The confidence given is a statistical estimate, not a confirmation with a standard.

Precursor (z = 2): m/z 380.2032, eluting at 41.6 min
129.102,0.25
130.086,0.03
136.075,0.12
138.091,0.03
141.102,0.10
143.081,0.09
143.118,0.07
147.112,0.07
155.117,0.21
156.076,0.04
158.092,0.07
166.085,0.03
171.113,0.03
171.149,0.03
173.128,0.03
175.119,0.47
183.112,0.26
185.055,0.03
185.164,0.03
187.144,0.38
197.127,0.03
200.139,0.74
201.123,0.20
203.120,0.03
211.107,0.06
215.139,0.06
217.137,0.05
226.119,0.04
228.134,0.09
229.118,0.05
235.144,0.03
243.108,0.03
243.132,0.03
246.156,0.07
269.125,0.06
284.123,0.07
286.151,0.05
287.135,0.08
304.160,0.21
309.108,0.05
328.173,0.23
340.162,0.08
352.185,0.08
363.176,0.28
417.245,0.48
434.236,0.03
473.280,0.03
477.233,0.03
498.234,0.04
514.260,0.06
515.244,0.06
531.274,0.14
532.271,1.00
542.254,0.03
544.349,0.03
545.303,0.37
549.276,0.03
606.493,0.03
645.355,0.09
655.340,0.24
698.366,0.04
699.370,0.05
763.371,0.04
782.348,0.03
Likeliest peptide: NLDVGNK
Match confidence: secure, 99%
Other possibilities: nothing close
Modified residues: none
Formula: C31H54N10O12
Theoretical neutral mass: 758.3923 Da
Matched intensity: 37%
Backbone bonds with an ion: 4 of 6
Observed mass: 758.392 Da
Order not shown by the fragments: V4-N6
Ion assignments:
- y1-18, 129.102
- y1-17, 130.086
- y1, 147.112
- a2, 200.139
- b2-17, 211.107
- b2, 228.134
- y4, 417.245
- y5-18, 514.260
- y5-17, 515.244
- y5, 532.271
- y6, 645.355

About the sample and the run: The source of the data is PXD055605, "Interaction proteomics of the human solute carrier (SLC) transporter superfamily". Organism(s): Homo sapiens. Conditions of this sample: strain: HEK 293 Jump In T-REx; material: cells; genotype: overexpression of strep-HA-tagged SLC15A3; treatment: doxycycline induction; dose: 1 µg/mL doxycycline; time: 24 h induction; medium: high-glucose DMEM with 10% FBS; extract: StrepTactin affinity purification. The proteins underwent trypsin digestion. Mass spectrometer Q Exactive, fragmentation HCD.